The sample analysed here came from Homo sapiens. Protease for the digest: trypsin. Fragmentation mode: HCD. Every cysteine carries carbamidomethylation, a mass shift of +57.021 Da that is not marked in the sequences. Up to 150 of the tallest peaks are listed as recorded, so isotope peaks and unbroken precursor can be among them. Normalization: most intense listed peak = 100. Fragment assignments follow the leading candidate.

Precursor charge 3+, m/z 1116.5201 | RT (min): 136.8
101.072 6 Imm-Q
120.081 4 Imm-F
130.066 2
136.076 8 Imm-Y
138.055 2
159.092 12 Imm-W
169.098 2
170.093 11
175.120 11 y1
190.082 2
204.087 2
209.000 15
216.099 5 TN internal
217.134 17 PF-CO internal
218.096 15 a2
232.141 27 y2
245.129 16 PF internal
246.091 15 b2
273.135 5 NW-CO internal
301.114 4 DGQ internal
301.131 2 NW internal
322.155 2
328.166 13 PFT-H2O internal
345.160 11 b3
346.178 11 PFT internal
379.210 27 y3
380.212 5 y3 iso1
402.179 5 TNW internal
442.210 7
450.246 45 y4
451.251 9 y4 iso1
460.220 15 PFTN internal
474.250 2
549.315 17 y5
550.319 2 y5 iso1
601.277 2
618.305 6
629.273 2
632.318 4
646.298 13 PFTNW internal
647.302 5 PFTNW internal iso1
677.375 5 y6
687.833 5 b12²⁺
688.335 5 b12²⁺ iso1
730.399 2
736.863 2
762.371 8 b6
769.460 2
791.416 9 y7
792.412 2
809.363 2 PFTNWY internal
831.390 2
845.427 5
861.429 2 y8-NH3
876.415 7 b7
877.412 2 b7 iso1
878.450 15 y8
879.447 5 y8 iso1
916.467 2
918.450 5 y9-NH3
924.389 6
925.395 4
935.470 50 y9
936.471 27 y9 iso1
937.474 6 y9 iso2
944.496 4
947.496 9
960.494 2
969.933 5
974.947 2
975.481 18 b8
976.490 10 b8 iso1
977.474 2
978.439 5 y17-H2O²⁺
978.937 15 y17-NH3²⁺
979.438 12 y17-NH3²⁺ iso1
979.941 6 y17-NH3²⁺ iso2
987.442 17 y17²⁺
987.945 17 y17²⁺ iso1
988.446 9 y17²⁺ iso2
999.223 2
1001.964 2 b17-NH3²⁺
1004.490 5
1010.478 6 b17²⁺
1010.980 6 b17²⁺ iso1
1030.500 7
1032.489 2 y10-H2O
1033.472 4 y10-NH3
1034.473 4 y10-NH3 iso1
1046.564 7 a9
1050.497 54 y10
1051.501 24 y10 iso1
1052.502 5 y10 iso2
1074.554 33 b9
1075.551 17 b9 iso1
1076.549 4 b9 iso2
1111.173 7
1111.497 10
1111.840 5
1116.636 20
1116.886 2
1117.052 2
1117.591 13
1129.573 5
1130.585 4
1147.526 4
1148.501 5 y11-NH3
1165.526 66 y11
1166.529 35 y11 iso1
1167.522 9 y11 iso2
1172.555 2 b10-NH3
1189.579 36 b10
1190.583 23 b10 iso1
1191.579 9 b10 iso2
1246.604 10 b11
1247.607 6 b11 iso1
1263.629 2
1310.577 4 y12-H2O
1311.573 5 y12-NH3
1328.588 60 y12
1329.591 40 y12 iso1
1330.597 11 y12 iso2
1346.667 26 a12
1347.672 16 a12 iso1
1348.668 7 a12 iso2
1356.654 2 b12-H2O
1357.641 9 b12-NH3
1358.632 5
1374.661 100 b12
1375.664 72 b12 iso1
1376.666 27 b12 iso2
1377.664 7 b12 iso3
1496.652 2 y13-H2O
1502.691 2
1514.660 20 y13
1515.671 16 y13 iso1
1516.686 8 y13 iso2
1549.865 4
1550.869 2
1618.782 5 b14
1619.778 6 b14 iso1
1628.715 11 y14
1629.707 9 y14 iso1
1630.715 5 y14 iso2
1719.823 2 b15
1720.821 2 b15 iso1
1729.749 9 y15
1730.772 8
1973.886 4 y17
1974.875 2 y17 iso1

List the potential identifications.
  NMVNFRNVVDGQPFTNWYDN(deam)GSNQVAFGR (confident, 99%)

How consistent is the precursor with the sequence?
The error is +5.1 ppm relative to the theoretical m/z of 1116.5144.